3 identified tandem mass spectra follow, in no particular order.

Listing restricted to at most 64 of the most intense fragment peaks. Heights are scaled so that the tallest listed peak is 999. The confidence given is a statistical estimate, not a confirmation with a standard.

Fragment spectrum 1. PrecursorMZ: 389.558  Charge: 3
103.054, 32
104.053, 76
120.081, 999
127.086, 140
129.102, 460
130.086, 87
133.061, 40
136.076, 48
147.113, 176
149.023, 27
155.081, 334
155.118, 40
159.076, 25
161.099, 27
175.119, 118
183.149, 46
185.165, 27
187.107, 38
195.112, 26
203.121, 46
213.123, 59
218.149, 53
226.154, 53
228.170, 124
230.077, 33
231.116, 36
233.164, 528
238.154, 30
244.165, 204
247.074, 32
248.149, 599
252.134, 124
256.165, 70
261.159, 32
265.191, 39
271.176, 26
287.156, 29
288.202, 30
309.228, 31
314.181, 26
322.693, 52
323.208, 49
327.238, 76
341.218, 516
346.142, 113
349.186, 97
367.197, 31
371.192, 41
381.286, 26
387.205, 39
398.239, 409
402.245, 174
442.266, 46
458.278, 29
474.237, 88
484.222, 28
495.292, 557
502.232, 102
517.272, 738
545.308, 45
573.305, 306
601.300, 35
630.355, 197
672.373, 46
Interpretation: VKVMDVPGPPK
Assignment confidence: 99%
Observed mass: 1165.652 Da
What each peak is:
103.054, 32 "?"
104.053, 76 "Imm-M"
120.081, 999 "?"
127.086, 140 "?"
129.102, 460 "y1-H2O+"
130.086, 87 "y1-NH3+"
133.061, 40 "?"
136.076, 48 "?"
147.113, 176 "y1+"
149.023, 27 "?"
155.081, 334 "?"
155.118, 40 "b3-H2O++"
159.076, 25 "?"
161.099, 27 "?"
175.119, 118 "?"
183.149, 46 "?"
185.165, 27 "?"
187.107, 38 "?"
195.112, 26 "?"
203.121, 46 "?"
213.123, 59 "?"
218.149, 53 "?"
226.154, 53 "y2-H2O+"
228.170, 124 "b2+"
230.077, 33 "?"
231.116, 36 "?"
233.164, 528 "?"
238.154, 30 "?"
244.165, 204 "y2+"
247.074, 32 "?"
248.149, 599 "y5++"
252.134, 124 "int PGP"
256.165, 70 "?"
261.159, 32 "?"
265.191, 39 "?"
271.176, 26 "?"
287.156, 29 "b5++"
288.202, 30 "?"
309.228, 31 "b3-H2O+"
314.181, 26 "?"
322.693, 52 "?"
323.208, 49 "y3-H2O+"
327.238, 76 "b3+"
341.218, 516 "y3+"
346.142, 113 "int VMD"
349.186, 97 "int PGPP"
367.197, 31 "?"
371.192, 41 "?"
381.286, 26 "?"
387.205, 39 "?"
398.239, 409 "y4+"
402.245, 174 "?"
442.266, 46 "?"
458.278, 29 "b4+"
474.237, 88 "int KVMD"
484.222, 28 "?"
495.292, 557 "y5+"
502.232, 102 "?"
517.272, 738 "?"
545.308, 45 "a5+"
573.305, 306 "b5+"
601.300, 35 "?"
630.355, 197 "?"
672.373, 46 "b6+"

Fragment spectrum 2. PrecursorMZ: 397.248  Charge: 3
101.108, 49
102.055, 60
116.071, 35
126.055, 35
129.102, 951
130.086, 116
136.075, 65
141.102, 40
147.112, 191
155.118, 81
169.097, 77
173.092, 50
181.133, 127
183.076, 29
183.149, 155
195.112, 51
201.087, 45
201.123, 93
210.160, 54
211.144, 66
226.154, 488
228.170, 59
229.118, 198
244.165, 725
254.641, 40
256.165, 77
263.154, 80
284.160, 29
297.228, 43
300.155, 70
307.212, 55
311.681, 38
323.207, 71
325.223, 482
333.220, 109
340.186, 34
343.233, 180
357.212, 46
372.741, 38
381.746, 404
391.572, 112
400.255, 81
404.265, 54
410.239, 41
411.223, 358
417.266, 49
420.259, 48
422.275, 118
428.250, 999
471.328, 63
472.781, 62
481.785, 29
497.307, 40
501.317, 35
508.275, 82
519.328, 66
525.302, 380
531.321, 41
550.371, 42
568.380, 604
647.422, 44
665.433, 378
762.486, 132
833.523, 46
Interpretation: KVEAPPPKVPK
Assignment confidence: 99%
Observed mass: 1188.722 Da
What each peak is:
101.108, 49 "a1+"
102.055, 60 "Imm-E"
116.071, 35 "?"
126.055, 35 "?"
129.102, 951 "y1-H2O+"
130.086, 116 "y1-NH3+"
136.075, 65 "?"
141.102, 40 "int AP-CO"
147.112, 191 "y1+"
155.118, 81 "?"
169.097, 77 "int AP"
173.092, 50 "int EA-CO"
181.133, 127 "?"
183.076, 29 "int EA-H2O"
183.149, 155 "?"
195.112, 51 "int PP"
201.087, 45 "int EA"
201.123, 93 "int VE-CO"
210.160, 54 "b2-H2O+"
211.144, 66 "b2-NH3+"
226.154, 488 "y2-H2O+"
228.170, 59 "b2+"
229.118, 198 "int VE"
244.165, 725 "y2+"
254.641, 40 "b5-NH3++"
256.165, 77 "?"
263.154, 80 "b5++"
284.160, 29 "?"
297.228, 43 "?"
300.155, 70 "int VEA"
307.212, 55 "?"
311.681, 38 "b6++"
323.207, 71 "int PPK"
325.223, 482 "y3-H2O+"
333.220, 109 "y6++"
340.186, 34 "b3-NH3+"
343.233, 180 "y3+"
357.212, 46 "b3+"
372.741, 38 "?"
381.746, 404 "y7++"
391.572, 112 "precursor-NH3+++"
400.255, 81 "a4+"
404.265, 54 "?"
410.239, 41 "b4-H2O+"
411.223, 358 "b4-NH3+"
417.266, 49 "y8++"
420.259, 48 "int PPPK"
422.275, 118 "int PPKV"
428.250, 999 "b4+"
471.328, 63 "y4+"
472.781, 62 "y9-H2O++"
481.785, 29 "y9++"
497.307, 40 "a5+"
501.317, 35 "?"
508.275, 82 "b5-NH3+"
519.328, 66 "int PPPKV"
525.302, 380 "b5+"
531.321, 41 "y10++"
550.371, 42 "?"
568.380, 604 "y5+"
647.422, 44 "?"
665.433, 378 "y6+"
762.486, 132 "y7+"
833.523, 46 "y8+"

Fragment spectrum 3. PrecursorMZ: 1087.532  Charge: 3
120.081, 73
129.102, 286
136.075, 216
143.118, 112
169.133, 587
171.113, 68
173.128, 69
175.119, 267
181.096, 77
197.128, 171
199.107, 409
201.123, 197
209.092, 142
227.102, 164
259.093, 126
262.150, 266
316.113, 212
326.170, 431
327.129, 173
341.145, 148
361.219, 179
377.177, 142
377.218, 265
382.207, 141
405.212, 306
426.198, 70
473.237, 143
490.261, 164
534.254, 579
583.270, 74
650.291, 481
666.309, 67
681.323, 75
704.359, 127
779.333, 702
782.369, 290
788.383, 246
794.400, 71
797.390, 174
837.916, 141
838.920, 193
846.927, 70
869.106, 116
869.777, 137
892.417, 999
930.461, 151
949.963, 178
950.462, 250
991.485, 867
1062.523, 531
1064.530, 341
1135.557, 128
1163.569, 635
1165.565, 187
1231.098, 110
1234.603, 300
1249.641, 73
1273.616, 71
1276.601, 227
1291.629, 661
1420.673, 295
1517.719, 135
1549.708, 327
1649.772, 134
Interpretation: EPPVEFTKPLEDQTVEEGATAVLEC[+57.0215]EVSR selected as M+1
Assignment confidence: 85%
Observed mass: 3259.574 Da (M+1 peak)
What each peak is:
120.081, 73 "Imm-F"
129.102, 286 "?"
136.075, 216 "?"
143.118, 112 "int AV-CO"
169.133, 587 "int PV-CO"
171.113, 68 "int AV"
173.128, 69 "int TV-CO"
175.119, 267 "y1+"
181.096, 77 "?"
197.128, 171 "int PV"
199.107, 409 "a2+"
201.123, 197 "int TV"
209.092, 142 "b2-H2O+"
227.102, 164 "b2+"
259.093, 126 "int EE"
262.150, 266 "y2+"
316.113, 212 "int EEG"
326.170, 431 "int PVE"
327.129, 173 "?"
341.145, 148 "?"
361.219, 179 "y3+"
377.177, 142 "?"
377.218, 265 "int FTK"
382.207, 141 "?"
405.212, 306 "b4-H2O+"
426.198, 70 "?"
473.237, 143 "y4-NH3+"
490.261, 164 "y4+"
534.254, 579 "b5-H2O+"
583.270, 74 "int PLEDQ"
650.291, 481 "y5+"
666.309, 67 "?"
681.323, 75 "b6-H2O+"
704.359, 127 "?"
779.333, 702 "y6+"
782.369, 290 "b7-H2O+"
788.383, 246 "?"
794.400, 71 "?"
797.390, 174 "b14-H2O++"
837.916, 141 "?"
838.920, 193 "?"
846.927, 70 "b15-H2O++"
869.106, 116 "?"
869.777, 137 "?"
892.417, 999 "y7+"
930.461, 151 "?"
949.963, 178 "?"
950.462, 250 "?"
991.485, 867 "y8+"
1062.523, 531 "y9+"
1064.530, 341 "?"
1135.557, 128 "?"
1163.569, 635 "y10+"
1165.565, 187 "?"
1231.098, 110 "?"
1234.603, 300 "y11+"
1249.641, 73 "b11-H2O+"
1273.616, 71 "y12-H2O+"
1276.601, 227 "?"
1291.629, 661 "y12+"
1420.673, 295 "y13+"
1517.719, 135 "?"
1549.708, 327 "y14+"
1649.772, 134 "?"

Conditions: Sample: Homo sapiens. Sample conditions: method: strong cation exchange fractionation; extract: strong cation exchange peptide fraction; fraction: SCX fraction 5. Proteolysis: trypsin. Fragmentation method: HCD.